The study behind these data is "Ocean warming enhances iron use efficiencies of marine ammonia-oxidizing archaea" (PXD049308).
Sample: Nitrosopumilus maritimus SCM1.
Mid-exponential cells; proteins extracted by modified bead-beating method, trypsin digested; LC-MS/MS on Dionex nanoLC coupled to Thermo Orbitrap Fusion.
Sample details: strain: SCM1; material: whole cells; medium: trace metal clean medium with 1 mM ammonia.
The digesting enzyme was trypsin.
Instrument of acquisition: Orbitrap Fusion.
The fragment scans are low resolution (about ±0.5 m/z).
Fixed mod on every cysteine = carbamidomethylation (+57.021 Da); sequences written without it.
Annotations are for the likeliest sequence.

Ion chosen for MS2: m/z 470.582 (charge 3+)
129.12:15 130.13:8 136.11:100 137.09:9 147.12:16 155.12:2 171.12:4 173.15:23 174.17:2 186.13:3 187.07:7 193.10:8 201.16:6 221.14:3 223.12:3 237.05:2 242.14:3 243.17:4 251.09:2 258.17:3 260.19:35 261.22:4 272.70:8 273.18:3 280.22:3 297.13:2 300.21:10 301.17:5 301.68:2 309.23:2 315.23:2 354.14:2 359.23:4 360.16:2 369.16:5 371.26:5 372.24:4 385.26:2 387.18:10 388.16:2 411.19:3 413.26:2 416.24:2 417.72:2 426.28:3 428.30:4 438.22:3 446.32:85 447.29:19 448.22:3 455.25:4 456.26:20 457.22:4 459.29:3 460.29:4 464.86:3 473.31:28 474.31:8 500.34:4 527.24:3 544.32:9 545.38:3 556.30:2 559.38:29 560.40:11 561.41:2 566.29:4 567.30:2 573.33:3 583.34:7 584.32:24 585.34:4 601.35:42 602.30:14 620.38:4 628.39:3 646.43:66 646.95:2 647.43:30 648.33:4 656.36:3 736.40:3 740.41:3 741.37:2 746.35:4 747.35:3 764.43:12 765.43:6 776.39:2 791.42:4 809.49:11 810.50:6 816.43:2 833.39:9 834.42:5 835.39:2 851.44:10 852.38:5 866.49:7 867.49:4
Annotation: 147.12 y1 | 260.19 y2 | 446.32 y4 | 559.38 y5 | 646.43 y6 | 809.49 y7 | 866.49 y8 | 359.23 b3 | 473.31 b4 | 544.32 b5 | 272.70 b5++ | 601.35 b6 | 764.43 b7 | 851.44 b8 | 129.12 y1-H2O | 371.26 y3-H2O | 428.30 y4-H2O | 455.25 b4-H2O | 456.26 b4-NH3 | 584.32 b6-NH3 | 833.39 b8-H2O | 136.11 Imm-Y | 447.29 y4 iso1 | 457.22 b4-NH3 iso1 | 474.31 b4 iso1 | 545.38 b5 iso1 | 560.40 y5 iso1 | 585.34 b6-NH3 iso1 | 602.30 b6 iso1 | 765.43 b7 iso1 | 810.50 y7 iso1 | 852.38 b8 iso1 | 867.49 y8 iso1
Top candidate: KTENAGYSIGEIK (0.99)
Calculated monoisotopic mass: 1408.7198 Da | Share of listed intensity explained: 68% | Bonds covered: 9 of 12 | Source protein: DNA/RNA-binding protein Alba (albA, A9A323) | Taxon: Nitrosopumilus maritimus